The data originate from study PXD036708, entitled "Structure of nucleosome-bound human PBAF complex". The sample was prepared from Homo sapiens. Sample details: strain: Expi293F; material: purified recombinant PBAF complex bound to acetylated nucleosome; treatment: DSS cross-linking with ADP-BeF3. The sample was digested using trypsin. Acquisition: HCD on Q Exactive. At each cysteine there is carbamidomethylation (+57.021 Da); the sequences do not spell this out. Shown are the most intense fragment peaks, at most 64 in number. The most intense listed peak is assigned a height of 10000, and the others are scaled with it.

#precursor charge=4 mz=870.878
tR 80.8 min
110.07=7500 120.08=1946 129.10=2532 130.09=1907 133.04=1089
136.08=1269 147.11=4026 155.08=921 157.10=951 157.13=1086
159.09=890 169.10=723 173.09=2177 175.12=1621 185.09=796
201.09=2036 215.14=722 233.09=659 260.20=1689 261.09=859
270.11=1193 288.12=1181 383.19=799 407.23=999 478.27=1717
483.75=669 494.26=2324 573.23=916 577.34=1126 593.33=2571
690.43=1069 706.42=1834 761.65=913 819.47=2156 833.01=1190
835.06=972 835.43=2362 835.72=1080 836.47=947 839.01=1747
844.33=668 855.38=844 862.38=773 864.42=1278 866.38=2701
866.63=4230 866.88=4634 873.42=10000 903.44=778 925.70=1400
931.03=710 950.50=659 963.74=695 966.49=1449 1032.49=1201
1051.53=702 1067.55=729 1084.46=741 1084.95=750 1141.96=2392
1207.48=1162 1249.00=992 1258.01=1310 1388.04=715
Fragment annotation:
imm H 110.07
y1-H2O 129.10
y1-NH3 130.09
imm C(cam) 133.04
y1 147.11
PS-CO internal 157.10
a2 173.09
PS internal 185.09
b2 201.09
MT internal 233.09
y2 260.20
ME internal 261.09
b3-H2O 270.11
b3 288.12
b4-H2O 383.19
y3 407.23
y8²⁺ 483.75
y4 494.26
PSCLD internal 573.23
y5 593.33
y6 706.42
b20³⁺ 761.65
b22³⁺ 839.01
precursor-H2O⁴⁺ 866.38
precursor-NH3⁴⁺ 866.63
precursor-NH3⁴⁺ 13C 866.88
b24³⁺ 925.70
y8 966.49
y9 1067.55
b19²⁺ 1084.46
b20²⁺ 1141.96
b21²⁺ 1207.48
b22-H2O²⁺ 1249.00
b22²⁺ 1258.01
b24²⁺ 1388.04
Possible sequences:
1. AESLIHCSQCENSGHPSCLDMTMELVSM[+15.9949]IK, probability 50%
2. AESLIHCSQCENSGHPSCLDMTM[+15.9949]ELVSMIK, probability 40%
Protein match: PHD finger protein 10 (PHF10, Q8WUB8); Position in protein: 395-424; Species: Homo sapiens